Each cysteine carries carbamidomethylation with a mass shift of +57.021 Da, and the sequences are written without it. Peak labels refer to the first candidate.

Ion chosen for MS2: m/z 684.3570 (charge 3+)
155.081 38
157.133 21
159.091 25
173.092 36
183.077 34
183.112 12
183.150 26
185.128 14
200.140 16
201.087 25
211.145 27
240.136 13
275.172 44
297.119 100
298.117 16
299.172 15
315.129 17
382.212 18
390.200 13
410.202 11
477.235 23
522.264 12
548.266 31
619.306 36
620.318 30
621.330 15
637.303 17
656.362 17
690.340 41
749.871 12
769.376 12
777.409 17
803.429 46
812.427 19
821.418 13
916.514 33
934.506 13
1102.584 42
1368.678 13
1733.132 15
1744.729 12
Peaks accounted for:
- y3, 275.172
- y4, 390.200
- y5, 477.235
- y6, 548.266
- y7, 619.306
- y8, 690.340
- y9, 803.429
- y10, 916.514
- y11, 1102.584
- y12 2+, 620.318
- y13, 1368.678
- b2, 201.087
- b3, 315.129
- b8, 812.427
- y2-H2O, 200.140
- b2-H2O, 183.077
- b3-H2O, 297.119
- b4-H2O, 410.202
- a2, 173.092
- internal-LA-CO, 157.133
- internal-LA, 185.128
- internal-ANL, 299.172
- Imm-W, 159.091
Shortlist:
1. EANLAALEHWILAAASDGAK [99%]
Elemental formula: C91H143N25O29
Precursor error: +0.4 ppm
Intensity explained: 69%
Cleavages seen: 13 of 19
Order not shown by the fragments: E1-A2, L4-L7, G18-K20

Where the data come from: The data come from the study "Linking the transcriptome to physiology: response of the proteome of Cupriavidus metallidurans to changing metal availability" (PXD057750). This sample is of Cupriavidus metallidurans CH34 origin. Sample conditions: medium: Tris-buffered mineral salt medium with sodium gluconate. For digestion, trypsin was used. Acquisition details: instrument Orbitrap Exploris 480, fragmentation HCD.